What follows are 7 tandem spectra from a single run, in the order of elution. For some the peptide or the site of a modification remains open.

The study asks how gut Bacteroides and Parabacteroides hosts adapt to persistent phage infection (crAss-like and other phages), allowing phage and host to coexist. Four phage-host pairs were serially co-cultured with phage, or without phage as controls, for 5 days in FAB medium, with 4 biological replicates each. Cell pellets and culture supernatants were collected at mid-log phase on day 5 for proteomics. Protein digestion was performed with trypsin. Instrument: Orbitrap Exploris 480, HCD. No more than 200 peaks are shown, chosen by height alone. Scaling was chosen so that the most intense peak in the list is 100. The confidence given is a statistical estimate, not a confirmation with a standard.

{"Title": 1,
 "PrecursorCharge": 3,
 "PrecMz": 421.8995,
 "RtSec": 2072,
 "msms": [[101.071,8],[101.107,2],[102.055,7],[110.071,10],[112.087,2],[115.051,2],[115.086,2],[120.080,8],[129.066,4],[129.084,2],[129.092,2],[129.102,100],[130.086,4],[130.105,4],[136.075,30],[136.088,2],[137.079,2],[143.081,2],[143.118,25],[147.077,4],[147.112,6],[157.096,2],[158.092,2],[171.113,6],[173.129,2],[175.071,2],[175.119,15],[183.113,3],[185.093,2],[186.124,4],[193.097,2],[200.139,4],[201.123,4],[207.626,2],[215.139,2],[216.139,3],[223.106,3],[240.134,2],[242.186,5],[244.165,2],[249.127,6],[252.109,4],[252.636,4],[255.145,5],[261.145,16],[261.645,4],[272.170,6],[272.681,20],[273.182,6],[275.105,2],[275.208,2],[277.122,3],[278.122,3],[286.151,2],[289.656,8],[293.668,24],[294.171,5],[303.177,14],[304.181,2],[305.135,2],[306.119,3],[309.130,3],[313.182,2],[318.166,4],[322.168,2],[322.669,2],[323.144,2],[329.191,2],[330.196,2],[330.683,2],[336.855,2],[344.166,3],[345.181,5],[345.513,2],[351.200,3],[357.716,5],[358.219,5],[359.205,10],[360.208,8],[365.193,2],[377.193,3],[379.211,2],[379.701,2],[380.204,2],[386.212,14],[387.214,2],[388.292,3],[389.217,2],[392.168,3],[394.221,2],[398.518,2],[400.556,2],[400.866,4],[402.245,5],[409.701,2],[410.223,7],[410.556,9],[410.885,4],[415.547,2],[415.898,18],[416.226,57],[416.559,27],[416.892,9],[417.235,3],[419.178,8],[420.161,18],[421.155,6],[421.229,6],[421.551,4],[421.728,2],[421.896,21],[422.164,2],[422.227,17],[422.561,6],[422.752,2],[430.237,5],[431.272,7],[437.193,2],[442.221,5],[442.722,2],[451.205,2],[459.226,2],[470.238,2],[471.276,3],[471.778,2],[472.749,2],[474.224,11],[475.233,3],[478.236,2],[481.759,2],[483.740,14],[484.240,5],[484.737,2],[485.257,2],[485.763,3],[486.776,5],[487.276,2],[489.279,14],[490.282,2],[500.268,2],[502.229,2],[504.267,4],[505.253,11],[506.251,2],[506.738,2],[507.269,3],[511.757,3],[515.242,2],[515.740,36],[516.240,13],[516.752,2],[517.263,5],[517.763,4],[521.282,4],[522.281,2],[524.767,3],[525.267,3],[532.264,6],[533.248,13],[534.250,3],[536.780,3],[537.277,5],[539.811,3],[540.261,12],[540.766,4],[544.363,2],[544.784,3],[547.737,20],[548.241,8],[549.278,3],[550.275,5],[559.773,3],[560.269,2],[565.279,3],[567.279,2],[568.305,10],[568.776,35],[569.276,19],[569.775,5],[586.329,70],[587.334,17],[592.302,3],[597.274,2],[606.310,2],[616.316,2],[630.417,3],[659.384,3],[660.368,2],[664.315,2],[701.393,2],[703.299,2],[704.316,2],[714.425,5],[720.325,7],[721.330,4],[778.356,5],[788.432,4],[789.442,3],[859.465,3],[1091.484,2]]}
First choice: QGHNIKPSVQR
Confidence: 99%
PTMs: none
Formula: C53H90N20O16
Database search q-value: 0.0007
Peptide ends: one end was not made by the enzyme
Order not shown by the fragments: Q1-G2
Peak annotations: a1+ (101.071), immonium K (101.107), immonium H (110.071), immonium R-NH3 (112.087), a2+ (158.092), y1+ (175.119), y2-NH3+ (286.151), y5++ (293.668), y5++ isotope (294.171), y2+ (303.177), y2+ isotope (304.181), b3-H2O+ (305.135), b3-NH3+ (306.119), GHN internal (309.130), b3+ (323.144), b6-H2O++ (330.683), y6++ (357.716), y9+++ (360.208), HNI internal (365.193), b7-H2O++ (379.211), b7-NH3++ (379.701), y3+ (402.245), parent-H2O+++ (415.898), parent-NH3+++ (416.226), parent-NH3+++ isotope (416.559), parent-NH3+++ 2nd isotope (416.892), b4-H2O+ (419.178), b4-NH3+ (420.161), b4+ (437.193), y8++ (471.276), y8++ isotope (471.778), b9-NH3++ (472.749), y4+ (489.279), y4+ isotope (490.282), a5+ (522.281), b5-H2O+ (532.264), b5-NH3+ (533.248), b5-NH3+ isotope (534.250), b10-NH3++ (536.780), y9++ (539.811), b5+ (550.275), y5+ (586.329), y5+ isotope (587.334), y6+ (714.425)

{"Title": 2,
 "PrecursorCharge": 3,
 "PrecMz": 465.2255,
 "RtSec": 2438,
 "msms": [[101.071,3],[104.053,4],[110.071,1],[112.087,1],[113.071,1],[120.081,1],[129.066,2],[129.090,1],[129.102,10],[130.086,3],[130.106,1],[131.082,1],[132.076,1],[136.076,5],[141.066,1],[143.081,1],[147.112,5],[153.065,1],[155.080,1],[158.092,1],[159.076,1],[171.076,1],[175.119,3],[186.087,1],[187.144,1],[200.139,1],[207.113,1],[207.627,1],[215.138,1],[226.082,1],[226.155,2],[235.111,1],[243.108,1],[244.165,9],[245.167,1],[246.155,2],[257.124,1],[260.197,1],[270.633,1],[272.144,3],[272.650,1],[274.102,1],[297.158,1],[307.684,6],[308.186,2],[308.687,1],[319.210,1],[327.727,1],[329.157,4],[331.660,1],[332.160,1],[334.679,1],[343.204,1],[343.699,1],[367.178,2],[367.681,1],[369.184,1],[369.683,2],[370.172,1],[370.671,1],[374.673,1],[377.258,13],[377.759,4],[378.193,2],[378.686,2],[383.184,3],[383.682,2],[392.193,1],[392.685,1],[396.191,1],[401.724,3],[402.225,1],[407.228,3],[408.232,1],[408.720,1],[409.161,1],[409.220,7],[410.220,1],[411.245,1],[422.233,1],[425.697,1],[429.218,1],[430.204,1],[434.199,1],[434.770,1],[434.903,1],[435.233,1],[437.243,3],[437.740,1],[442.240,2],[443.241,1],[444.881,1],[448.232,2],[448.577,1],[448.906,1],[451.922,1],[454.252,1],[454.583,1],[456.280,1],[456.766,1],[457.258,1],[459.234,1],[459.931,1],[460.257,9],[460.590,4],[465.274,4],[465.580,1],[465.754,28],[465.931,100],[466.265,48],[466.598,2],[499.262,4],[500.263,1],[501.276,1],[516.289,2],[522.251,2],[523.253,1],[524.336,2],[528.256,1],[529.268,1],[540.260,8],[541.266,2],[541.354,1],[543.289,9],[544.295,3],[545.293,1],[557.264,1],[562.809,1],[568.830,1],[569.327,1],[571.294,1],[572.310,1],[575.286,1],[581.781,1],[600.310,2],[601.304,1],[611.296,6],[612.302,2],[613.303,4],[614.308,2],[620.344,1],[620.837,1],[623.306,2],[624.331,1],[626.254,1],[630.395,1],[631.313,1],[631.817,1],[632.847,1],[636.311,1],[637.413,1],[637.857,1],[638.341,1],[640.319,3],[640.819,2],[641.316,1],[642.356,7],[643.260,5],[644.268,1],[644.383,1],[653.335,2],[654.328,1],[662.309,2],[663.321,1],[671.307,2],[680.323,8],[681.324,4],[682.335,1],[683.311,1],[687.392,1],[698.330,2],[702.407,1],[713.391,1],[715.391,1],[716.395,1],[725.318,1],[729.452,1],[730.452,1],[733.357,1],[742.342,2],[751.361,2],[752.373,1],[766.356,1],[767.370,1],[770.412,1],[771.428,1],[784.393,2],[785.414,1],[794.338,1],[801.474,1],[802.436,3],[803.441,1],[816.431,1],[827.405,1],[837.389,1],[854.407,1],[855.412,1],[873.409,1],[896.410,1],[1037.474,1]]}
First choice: RGDIGNTS[Dehydrated]AMYAR
Confidence: 60%
Competing matches: RGDIGNT[Dehydrated]SAMYAR [25%]
Localization is not certain.
Peak annotations, assuming the first: immonium M (104.053), immonium R-NH3 (112.087), immonium Y (136.076), y1-NH3+ (158.092), y1+ (175.119), y2+ (246.155), y4++ (270.633), b3+ (329.157), y6-H2O++ (331.660), y6-H2O++ isotope (332.160), b8-H2O++ (383.184), b8-H2O++ isotope (383.682), b8++ (392.193), y3+ (409.220), y3+ isotope (410.220), b4+ (442.240), b4+ isotope (443.241), b5+ (499.262), b5+ isotope (500.263), y4-H2O+ (522.251), y4-H2O+ isotope (523.253), y4+ (540.260), y4+ isotope (541.266), y5+ (611.296), y5+ isotope (612.302), b6+ (613.303), b6+ isotope (614.308), y6-H2O+ (662.309), y6+ (680.323), y6+ isotope (681.324), b8-NH3+ (766.356), b9-NH3+ (837.389), b9+ (854.407)

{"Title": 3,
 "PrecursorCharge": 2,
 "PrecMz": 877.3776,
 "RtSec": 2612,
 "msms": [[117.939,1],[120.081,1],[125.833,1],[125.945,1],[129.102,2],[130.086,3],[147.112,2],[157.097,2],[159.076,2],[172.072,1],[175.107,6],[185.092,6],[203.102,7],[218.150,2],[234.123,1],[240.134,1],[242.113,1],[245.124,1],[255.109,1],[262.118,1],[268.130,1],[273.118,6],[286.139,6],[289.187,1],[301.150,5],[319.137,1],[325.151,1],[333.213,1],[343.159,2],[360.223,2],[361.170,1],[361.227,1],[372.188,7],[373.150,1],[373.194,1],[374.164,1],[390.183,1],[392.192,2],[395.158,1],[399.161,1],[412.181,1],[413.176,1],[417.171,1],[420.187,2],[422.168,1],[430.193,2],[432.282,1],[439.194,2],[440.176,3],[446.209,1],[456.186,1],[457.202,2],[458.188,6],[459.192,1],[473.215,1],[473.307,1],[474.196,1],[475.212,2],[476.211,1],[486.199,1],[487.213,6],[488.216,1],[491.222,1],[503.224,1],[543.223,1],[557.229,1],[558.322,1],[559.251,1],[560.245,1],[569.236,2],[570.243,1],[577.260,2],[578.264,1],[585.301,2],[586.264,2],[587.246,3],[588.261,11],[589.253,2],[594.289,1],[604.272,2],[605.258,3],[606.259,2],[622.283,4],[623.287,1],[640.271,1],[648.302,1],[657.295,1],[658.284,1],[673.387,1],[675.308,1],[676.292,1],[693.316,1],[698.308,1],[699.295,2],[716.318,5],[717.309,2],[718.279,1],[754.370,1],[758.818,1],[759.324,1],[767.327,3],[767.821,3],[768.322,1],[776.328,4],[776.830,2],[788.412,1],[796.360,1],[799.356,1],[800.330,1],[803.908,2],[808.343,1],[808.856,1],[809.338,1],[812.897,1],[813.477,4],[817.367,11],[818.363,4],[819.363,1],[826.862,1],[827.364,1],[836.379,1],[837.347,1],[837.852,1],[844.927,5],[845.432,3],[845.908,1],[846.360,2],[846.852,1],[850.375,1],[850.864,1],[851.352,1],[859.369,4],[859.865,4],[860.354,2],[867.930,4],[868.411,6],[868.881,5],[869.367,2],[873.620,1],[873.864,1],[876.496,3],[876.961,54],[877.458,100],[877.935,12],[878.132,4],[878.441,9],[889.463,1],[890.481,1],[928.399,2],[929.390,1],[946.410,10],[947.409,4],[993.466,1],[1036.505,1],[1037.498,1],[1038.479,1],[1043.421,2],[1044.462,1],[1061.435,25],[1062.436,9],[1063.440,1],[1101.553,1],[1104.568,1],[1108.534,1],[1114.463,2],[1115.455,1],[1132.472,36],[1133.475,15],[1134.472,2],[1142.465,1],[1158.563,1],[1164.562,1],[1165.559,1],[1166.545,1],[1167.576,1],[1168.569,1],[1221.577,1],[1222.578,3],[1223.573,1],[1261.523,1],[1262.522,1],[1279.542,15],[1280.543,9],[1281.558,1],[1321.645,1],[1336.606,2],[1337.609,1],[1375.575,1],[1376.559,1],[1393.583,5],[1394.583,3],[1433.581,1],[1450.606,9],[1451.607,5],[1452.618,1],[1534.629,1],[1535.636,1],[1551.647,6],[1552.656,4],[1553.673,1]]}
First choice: TTTGNFADETQTDAN[Ammonia-loss]GK
Confidence: 75%
Peak annotations: immonium F (120.081), y1-H2O+ (129.102), y1-NH3+ (130.086), y1+ (147.112), TG internal (159.076), GN internal (172.072), a2+ (175.107), b2-H2O+ (185.092), b2+ (203.102), NF-CO internal (234.123), TGN-H2O internal (255.109), NF internal (262.118), TGN internal (273.118), b3-H2O+ (286.139), y3+ (301.150), GNF internal (319.137), b4-H2O+ (343.159), b4+ (361.170), y4+ (372.188), y4+ isotope (373.194), TTGN internal (374.164), TGNF internal (420.187), b5-H2O+ (457.202), b5-NH3+ (458.188), b5-NH3+ isotope (459.192), b5+ (475.212), b5+ isotope (476.211), y5+ (487.213), y5+ isotope (488.216), y6+ (588.261), a6+ (594.289), b6-H2O+ (604.272), b6-NH3+ (605.258), b6-NH3+ isotope (606.259), b6+ (622.283), b6+ isotope (623.287), y12++ (640.271), b7-H2O+ (675.308), b7-NH3+ (676.292), b7+ (693.316), y7-H2O+ (698.308), y7-NH3+ (699.295), y7+ (716.318), y15-H2O++ (767.327), y15-NH3++ (767.821), y15-NH3++ isotope (768.322), y15++ (776.328), y15++ isotope (776.830), y8-H2O+ (799.356), b8+ (808.343), y8+ (817.367), y8+ isotope (818.363), y8+ 2nd isotope (819.363), y9-H2O+ (928.399), y9-NH3+ (929.390), y9+ (946.410), y9+ isotope (947.409), y10-H2O+ (1043.421), y10+ (1061.435), y10+ isotope (1062.436), y10+ 2nd isotope (1063.440), y11-H2O+ (1114.463), y11+ (1132.472), y11+ isotope (1133.475), y11+ 2nd isotope (1134.472), y12-H2O+ (1261.523), y12-NH3+ (1262.522), y12+ (1279.542), y12+ isotope (1280.543), y13-H2O+ (1375.575), y13-NH3+ (1376.559), y13+ (1393.583), y13+ isotope (1394.583), y14-NH3+ (1433.581), y14+ (1450.606), y14+ isotope (1451.607), y14+ 2nd isotope (1452.618), y15-NH3+ (1534.629), y15-NH3+ isotope (1535.636), y15+ (1551.647), y15+ isotope (1552.656), y15+ 2nd isotope (1553.673)

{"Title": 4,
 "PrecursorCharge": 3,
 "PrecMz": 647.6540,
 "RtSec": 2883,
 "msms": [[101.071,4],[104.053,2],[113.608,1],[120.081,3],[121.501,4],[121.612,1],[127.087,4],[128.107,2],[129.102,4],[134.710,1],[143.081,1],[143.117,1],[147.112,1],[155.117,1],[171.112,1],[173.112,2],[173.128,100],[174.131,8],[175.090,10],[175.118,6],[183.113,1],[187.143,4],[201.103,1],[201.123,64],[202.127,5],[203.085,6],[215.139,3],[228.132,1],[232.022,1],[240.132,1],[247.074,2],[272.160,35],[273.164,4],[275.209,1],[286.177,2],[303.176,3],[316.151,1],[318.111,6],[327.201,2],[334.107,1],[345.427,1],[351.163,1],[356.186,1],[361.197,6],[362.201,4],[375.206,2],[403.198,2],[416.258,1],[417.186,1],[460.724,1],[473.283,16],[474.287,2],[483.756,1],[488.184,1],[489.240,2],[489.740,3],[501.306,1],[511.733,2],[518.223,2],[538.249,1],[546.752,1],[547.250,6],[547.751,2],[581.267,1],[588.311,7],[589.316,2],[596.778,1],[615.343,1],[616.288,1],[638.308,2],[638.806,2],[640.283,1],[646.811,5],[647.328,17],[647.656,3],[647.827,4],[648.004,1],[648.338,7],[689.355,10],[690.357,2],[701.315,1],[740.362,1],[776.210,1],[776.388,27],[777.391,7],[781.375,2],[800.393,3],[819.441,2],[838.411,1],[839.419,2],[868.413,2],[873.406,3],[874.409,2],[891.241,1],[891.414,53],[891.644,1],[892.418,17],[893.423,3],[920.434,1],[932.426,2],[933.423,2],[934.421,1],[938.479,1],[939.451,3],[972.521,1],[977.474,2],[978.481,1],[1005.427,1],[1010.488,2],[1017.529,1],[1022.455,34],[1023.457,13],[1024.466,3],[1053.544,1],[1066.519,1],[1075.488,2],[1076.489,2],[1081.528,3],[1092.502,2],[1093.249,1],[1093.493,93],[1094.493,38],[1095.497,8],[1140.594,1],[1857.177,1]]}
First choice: QSREEAVSSFGFNPEKK as its M+1 isotope
Confidence: 90%
PTMs: none
Formula: C84H130N24O29
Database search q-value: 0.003
Order not shown by the fragments: Q1-A6, G11-F12, P14-E15
Peak annotations: a1+ (101.071), immonium F (120.081), y1-H2O+ (129.102), y1+ (147.112), y2+ (275.209), b6++ (351.163), y8++ (483.756), y4+ (501.306), b11-NH3++ (581.267), y5+ (615.343), parent+++ (647.328), b6+ (701.315), b7+ (800.393), y7+ (819.441), y9+ (1053.544)

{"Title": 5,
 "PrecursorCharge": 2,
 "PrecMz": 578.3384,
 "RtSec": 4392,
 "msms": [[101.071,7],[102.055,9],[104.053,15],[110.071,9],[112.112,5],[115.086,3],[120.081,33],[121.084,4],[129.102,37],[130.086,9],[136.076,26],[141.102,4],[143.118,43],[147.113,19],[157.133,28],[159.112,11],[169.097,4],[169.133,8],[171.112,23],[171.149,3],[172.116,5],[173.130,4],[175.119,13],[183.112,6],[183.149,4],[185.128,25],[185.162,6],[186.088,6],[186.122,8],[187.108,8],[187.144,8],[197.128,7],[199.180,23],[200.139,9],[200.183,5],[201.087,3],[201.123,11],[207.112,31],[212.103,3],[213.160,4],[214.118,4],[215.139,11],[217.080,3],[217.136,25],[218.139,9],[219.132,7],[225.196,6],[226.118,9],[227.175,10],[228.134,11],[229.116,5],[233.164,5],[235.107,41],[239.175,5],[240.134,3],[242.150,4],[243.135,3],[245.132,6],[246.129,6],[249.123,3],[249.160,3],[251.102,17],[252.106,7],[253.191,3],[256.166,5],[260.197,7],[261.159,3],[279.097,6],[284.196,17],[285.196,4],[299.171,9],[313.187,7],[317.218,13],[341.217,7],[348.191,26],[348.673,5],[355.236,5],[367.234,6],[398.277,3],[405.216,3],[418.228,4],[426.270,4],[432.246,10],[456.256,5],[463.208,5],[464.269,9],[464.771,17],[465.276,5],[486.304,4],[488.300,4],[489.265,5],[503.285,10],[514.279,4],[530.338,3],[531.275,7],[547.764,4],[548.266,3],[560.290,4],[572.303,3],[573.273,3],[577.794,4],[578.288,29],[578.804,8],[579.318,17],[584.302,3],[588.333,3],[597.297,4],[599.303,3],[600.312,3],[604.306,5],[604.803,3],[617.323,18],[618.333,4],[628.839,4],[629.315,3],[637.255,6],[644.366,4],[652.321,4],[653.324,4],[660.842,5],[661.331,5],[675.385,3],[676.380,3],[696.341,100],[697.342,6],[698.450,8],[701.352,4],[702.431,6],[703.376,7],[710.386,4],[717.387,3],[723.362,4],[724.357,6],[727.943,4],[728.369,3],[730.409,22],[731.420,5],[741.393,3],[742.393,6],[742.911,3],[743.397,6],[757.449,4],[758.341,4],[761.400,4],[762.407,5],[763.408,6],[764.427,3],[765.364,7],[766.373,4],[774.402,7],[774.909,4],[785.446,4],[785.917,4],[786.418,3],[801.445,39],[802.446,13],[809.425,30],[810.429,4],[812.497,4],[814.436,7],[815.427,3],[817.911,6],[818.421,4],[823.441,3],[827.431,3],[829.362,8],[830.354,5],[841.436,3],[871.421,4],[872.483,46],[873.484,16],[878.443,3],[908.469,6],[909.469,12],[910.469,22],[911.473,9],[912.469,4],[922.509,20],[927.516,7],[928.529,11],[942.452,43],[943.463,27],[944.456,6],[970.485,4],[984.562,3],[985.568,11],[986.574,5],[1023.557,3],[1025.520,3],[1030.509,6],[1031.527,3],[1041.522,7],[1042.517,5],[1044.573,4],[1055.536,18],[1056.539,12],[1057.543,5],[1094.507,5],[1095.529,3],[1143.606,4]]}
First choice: GIIAALNAN[Deamidated]GIK
Confidence: 99%
PTMs: deamidation on N9
Formula: C51H90N14O16
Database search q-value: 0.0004
Order not shown by the fragments: G1-I2
Peak annotations: y1-H2O+ (129.102), y1-NH3+ (130.086), a2+ (143.118), y1+ (147.113), b2+ (171.112), b2+ isotope (172.116), IAA internal (256.166), y2+ (260.197), b3+ (284.196), ALN internal (299.171), y3+ (317.218), b4+ (355.236), a5+ (398.277), b5+ (426.270), y4+ (432.246), y5+ (503.285), y6+ (617.323), y7+ (730.409), y8+ (801.445), y8+ isotope (802.446), y9+ (872.483), y9+ isotope (873.484), y10+ (985.568), y10+ isotope (986.574)

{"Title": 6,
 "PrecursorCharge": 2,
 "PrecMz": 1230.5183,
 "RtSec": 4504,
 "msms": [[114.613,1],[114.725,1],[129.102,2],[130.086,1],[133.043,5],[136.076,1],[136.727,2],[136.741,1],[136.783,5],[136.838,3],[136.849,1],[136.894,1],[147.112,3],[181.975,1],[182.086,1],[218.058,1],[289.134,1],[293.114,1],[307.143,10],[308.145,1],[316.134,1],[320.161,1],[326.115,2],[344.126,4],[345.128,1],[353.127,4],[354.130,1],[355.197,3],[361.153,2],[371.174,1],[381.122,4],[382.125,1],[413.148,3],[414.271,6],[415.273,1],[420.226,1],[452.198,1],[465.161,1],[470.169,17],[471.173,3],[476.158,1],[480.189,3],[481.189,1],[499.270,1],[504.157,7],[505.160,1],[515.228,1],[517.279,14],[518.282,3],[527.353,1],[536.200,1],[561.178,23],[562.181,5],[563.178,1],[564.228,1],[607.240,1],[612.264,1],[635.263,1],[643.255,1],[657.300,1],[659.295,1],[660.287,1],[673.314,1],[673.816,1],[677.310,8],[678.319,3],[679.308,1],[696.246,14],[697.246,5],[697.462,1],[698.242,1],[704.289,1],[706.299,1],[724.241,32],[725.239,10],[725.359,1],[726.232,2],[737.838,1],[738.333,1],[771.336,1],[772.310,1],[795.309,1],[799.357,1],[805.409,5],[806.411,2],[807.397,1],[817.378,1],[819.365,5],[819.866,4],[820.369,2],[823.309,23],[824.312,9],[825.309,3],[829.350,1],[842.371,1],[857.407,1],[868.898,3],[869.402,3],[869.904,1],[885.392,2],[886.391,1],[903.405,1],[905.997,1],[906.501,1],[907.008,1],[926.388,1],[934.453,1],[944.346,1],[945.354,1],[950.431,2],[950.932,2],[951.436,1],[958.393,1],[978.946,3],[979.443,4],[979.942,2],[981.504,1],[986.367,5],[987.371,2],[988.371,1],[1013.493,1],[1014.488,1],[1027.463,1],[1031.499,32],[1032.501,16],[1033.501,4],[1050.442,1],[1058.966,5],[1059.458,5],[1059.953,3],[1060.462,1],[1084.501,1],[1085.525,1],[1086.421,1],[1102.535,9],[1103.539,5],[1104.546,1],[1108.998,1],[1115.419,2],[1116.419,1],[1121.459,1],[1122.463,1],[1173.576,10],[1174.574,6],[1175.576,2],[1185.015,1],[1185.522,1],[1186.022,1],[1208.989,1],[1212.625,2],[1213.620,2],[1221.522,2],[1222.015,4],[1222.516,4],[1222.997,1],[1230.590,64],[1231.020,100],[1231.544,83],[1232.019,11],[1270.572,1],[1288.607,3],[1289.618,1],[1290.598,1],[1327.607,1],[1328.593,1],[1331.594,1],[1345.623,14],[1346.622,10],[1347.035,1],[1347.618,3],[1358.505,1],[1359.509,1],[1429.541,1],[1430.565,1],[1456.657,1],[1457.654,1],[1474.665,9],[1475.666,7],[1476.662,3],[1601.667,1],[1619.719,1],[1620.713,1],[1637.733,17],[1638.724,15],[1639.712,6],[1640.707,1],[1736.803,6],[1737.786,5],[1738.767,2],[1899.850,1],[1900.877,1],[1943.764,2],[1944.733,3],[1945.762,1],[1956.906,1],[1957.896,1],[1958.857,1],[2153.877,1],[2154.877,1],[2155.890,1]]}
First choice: C[Pyro-carbamidomethyl]TVC[Carbamidomethyl]GYVYEGDAAPEKC[Carbamidomethyl]PLC[Carbamidomethyl]K
Confidence: 70%
Peak annotations: y1-H2O+ (129.102), y1-NH3+ (130.086), immonium C(cam) (133.043), immonium Y (136.076), y1+ (147.112), C[Carbamidomethyl]G internal (218.058), y2-H2O+ (289.134), YE internal (293.114), y2+ (307.143), y2+ isotope (308.145), a3+ (316.134), GYV internal (320.161), b3-H2O+ (326.115), b3+ (344.126), b3+ isotope (345.128), PEK internal (355.197), TVC[Carbamidomethyl] internal (361.153), C[Carbamidomethyl]PL internal (371.174), C[Carbamidomethyl]GY internal (381.122), C[Carbamidomethyl]GY internal isotope (382.125), y3+ (420.226), YEGD internal (465.161), VC[Carbamidomethyl]GY internal (480.189), VC[Carbamidomethyl]GY internal isotope (481.189), y4-H2O+ (499.270), b4+ (504.157), b4+ isotope (505.160), PEKC[Carbamidomethyl] internal (515.228), y4+ (517.279), y4+ isotope (518.282), b5+ (561.178), b5+ isotope (562.181), y5-NH3+ (660.287), y12++ (673.314), y12++ isotope (673.816), y5+ (677.310), y5+ isotope (678.319), a6+ (696.246), a6+ isotope (697.246), b6+ (724.241), b6+ isotope (725.239), PEKC[Carbamidomethyl]PL internal (725.359), y13++ (737.838), a7+ (795.309), y6+ (805.409), y6+ isotope (806.411), y14++ (819.365), y14++ isotope (819.866), y14++ 2nd isotope (820.369), b7+ (823.309), b7+ isotope (824.312), b7+ 2nd isotope (825.309), y15++ (868.898), y15++ isotope (869.402), y15++ 2nd isotope (869.904), y7+ (934.453), y16++ (950.431), y16++ isotope (950.932), y16++ 2nd isotope (951.436), y17++ (978.946), y17++ isotope (979.443), y17++ 2nd isotope (979.942), b8+ (986.367), b8+ isotope (987.371), b8+ 2nd isotope (988.371), y8-H2O+ (1013.493), y8-H2O+ isotope (1014.488), y8+ (1031.499), y8+ isotope (1032.501), y8+ 2nd isotope (1033.501), y18-NH3++ (1050.442), y18++ (1058.966), y9-NH3+ (1085.525), y9+ (1102.535), y9+ isotope (1103.539), y9+ 2nd isotope (1104.546), b9+ (1115.419), b9+ isotope (1116.419), y10+ (1173.576), y10+ isotope (1174.574), y10+ 2nd isotope (1175.576), parent-H2O++ (1221.522), parent-NH3++ (1222.015), parent-NH3++ isotope (1222.516), y11-H2O+ (1270.572), y11+ (1288.607), y11+ isotope (1289.618), y12-H2O+ (1327.607), y12-NH3+ (1328.593), y12+ (1345.623), y12+ isotope (1346.622), y12+ 2nd isotope (1347.618), b12+ (1358.505), b12+ isotope (1359.509), b13+ (1429.541), y13-H2O+ (1456.657), y13-H2O+ isotope (1457.654), y13+ (1474.665), y13+ isotope (1475.666), y13+ 2nd isotope (1476.662), y14-H2O+ (1619.719), y14-H2O+ isotope (1620.713), y14+ (1637.733), y14+ isotope (1638.724), y15+ (1736.803), y16+ (1899.850), b17+ (1943.764), y17+ (1956.906), y17+ isotope (1957.896), b19+ (2153.877), b19+ isotope (2154.877), b19+ 2nd isotope (2155.890)

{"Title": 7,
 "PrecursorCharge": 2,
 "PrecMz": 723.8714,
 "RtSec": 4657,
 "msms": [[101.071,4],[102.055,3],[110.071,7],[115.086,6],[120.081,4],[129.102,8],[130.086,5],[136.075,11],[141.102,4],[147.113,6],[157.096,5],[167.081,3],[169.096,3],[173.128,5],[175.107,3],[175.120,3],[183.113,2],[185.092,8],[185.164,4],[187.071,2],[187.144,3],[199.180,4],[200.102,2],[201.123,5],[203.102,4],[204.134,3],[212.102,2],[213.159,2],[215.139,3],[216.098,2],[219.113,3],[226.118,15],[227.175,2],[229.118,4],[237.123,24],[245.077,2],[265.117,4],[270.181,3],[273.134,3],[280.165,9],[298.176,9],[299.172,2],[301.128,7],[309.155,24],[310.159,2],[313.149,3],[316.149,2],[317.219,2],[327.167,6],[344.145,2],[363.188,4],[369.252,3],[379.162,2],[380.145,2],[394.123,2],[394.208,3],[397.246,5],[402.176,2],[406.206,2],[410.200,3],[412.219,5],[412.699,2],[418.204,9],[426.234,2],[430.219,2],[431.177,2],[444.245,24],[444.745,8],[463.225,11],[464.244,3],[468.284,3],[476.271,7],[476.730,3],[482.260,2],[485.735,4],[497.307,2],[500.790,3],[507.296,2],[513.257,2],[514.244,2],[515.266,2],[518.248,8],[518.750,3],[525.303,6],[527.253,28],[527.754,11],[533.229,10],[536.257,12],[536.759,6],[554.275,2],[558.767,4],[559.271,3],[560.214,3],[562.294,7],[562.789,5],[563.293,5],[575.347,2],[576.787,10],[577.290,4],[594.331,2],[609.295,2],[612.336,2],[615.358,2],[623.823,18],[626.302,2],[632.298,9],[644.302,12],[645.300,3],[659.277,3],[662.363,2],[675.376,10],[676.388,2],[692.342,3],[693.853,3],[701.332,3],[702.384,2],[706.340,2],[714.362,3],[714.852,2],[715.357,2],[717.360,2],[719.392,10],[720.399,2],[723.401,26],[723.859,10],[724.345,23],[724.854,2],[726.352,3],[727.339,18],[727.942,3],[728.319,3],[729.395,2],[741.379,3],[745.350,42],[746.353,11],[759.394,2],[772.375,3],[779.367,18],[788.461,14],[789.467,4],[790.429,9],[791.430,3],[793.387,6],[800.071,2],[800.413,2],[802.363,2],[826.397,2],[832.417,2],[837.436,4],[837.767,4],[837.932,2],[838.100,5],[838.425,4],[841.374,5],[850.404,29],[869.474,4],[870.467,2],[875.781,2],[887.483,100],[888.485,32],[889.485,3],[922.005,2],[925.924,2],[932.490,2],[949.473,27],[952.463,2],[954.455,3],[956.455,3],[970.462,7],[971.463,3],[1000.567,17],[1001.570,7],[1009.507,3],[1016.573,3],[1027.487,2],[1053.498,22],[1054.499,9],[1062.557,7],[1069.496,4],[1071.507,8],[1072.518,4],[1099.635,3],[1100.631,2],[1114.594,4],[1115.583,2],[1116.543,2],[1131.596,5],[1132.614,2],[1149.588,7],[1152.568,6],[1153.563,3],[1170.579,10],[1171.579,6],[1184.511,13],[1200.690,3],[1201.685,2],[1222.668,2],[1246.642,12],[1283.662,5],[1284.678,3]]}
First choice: SDIDEVILVGGSSR
Confidence: 65%
Competing matches: SIDDEVILVGGSSR [5%]
The peaks leave doubt about the order of one residue pair.
Peak annotations, assuming the first: immonium E (102.055), y1+ (175.120), b3+ (316.149), y4+ (406.206), b4+ (431.177), y5+ (463.225), b5+ (560.214), y6+ (562.294), y7+ (675.376), b7+ (772.375), y8+ (788.461), y8+ isotope (789.467), y10+ (1016.573), y11+ (1131.596)